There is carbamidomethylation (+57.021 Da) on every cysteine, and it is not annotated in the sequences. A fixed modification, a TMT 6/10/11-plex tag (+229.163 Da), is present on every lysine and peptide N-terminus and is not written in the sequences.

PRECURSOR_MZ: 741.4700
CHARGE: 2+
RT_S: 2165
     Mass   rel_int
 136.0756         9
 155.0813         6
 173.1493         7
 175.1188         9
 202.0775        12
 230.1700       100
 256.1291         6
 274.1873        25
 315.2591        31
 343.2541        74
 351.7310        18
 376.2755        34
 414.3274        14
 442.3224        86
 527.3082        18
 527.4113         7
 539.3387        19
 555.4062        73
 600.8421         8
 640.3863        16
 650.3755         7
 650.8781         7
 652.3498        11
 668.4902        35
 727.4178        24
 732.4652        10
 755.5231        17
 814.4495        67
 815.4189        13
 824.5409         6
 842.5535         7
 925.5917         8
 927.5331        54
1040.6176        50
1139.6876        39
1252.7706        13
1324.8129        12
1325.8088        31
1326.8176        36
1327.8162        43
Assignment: LVIISSTYK (confidence 0.99)
Modified residues: only the fixed ones | Theoretical neutral mass: 1480.9271 Da | Precursor error: -1.1 ppm | Intensity explained: 73% | Bonds covered: 8 of 8 | From protein: Alpha/beta hydrolase (EU348_21040, A0A411DT76) | Position in protein: 145-153 | Neutral mass: 1480.925 Da
Peak assignments: whole tag = 230.1700, b2 = 442.3224, b1 = 343.2541, b3 = 555.4062, y5 = 814.4495, y6 = 927.5331, y7 = 1040.6176, y8 = 1139.6876, b4 = 668.4902, y1 = 376.2755, a1 = 315.2591, y4 = 727.4178, y2 = 539.3387, b5 = 755.5231, y3 = 640.3863, a2 = 414.3274, p-18^2 = 732.4652, immonium Y = 136.0756, b7-18 = 925.5917, b6 = 842.5535, a3 = 527.4113, b6-18 = 824.5409

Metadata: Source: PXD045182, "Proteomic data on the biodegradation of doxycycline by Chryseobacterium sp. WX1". The material is from Chryseobacterium sp. P567. Sample details: strain: WX1; material: cells; time: 24 h; medium: doxycycline degradation medium. Proteolysis: trypsin. The peptide ions were fragmented by HCD; the mass spectrometer was Orbitrap Exploris 480.